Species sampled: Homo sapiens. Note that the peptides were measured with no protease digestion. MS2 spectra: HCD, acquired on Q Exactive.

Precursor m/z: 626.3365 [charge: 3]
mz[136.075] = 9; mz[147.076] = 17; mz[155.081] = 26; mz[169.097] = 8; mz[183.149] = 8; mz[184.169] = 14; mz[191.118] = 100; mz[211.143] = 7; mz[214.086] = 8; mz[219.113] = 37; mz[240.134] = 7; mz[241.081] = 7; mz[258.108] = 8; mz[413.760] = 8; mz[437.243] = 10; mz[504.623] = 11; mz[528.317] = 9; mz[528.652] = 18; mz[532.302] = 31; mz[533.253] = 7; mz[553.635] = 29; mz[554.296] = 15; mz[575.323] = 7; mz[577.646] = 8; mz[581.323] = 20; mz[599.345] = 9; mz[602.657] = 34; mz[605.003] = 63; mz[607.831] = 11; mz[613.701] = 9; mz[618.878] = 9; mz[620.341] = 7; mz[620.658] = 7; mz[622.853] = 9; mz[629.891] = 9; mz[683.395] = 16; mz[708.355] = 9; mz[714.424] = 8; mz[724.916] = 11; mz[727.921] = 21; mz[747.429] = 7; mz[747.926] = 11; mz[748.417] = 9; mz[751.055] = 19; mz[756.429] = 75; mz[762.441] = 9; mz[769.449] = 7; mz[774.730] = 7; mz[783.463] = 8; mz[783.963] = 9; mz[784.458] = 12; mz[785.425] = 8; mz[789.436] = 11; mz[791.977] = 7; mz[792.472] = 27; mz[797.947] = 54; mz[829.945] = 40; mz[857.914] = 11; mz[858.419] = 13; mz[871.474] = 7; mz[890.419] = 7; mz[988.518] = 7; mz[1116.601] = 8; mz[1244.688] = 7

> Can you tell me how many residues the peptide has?
It has 17 residues.

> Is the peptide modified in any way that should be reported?
Yes, list oxidation on M3.

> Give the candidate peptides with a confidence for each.
AFM(+15.99)GPLKKDRIAKEEGA [near certain, 99%]

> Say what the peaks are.
y2 (147.08), y5 (533.25), y8^2+ (437.24), y10 (1116.60), y11 (1244.69), y11^2+ (622.85), y13^2+ (727.92), y14^2+ (756.43), y14^3+ (504.62), y15^2+ (829.95), y15^3+ (553.64), y16^3+ (602.66), b2 (219.11), y3-H2O (258.11), y14-H2O^2+ (747.43), y14-NH3^2+ (747.93), y15-CH4SO^2+ (797.95), b8-H2O (871.47), a2 (191.12), p-CH4SO^3+ (605.00), p-H2O^3+ (620.34), p-NH3^3+ (620.66)